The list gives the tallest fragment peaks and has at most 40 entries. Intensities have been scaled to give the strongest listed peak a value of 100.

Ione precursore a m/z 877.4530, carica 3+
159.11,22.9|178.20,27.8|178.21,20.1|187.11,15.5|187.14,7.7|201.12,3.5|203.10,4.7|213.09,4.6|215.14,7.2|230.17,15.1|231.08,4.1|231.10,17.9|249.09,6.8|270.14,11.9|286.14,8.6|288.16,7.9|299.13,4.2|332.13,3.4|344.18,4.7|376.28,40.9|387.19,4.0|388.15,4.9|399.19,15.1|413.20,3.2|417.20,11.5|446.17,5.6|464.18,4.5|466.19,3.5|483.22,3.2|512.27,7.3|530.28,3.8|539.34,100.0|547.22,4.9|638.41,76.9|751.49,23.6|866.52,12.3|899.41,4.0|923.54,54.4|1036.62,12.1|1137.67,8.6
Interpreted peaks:
mz,ion
159.11,a2
187.11,b2
187.14,TI-CO internal
201.12,VT internal
203.10,TE-CO internal
213.09,TE-H2O internal
215.14,TI internal
230.17,tag ion
231.08,TM[+15.9949]-H2O internal
231.10,TE internal
249.09,TM[+15.9949] internal
270.14,b3-H2O
286.14,LGD internal
288.16,b3
344.18,TEL internal
376.28,y1
387.19,GDTI internal
388.15,NGDT internal
399.19,b4-H2O
417.20,b4
464.18,TNTM[+15.9949] internal
512.27,b5-H2O
530.28,b5
539.34,y2
638.41,y3
751.49,y4
866.52,y5
899.41,b9-H2O
923.54,y6
1036.62,y7
1137.67,y8
Putative peptide: SVTELNGDTITNTM[+15.9949]TLGDIVYK[+229.1629] (0.99)
Molecular formula: C110[13C]4H189N26[15N]O41S; Calculated monoisotopic mass: 2629.3360 Da; Explained intensity: 87%; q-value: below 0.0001; Source protein: Fatty acid-binding protein, liver (Fabp1, P12710); Location: 100-121; Protein's organism: Mus musculus; Observed mass: 2629.337 Da

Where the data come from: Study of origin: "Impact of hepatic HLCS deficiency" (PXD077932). Species: Mus musculus. The sample: run type: fraction series; material: liver; genotype: Hlcs floxed; time: 24 h fasted; tmt mix: eGFP-injected control and iCre-injected Hlcs liver knockout; fraction: 16. Protein digestion was performed with trypsin. The peptide ions were fragmented by HCD; the mass spectrometer was Orbitrap Fusion Lumos.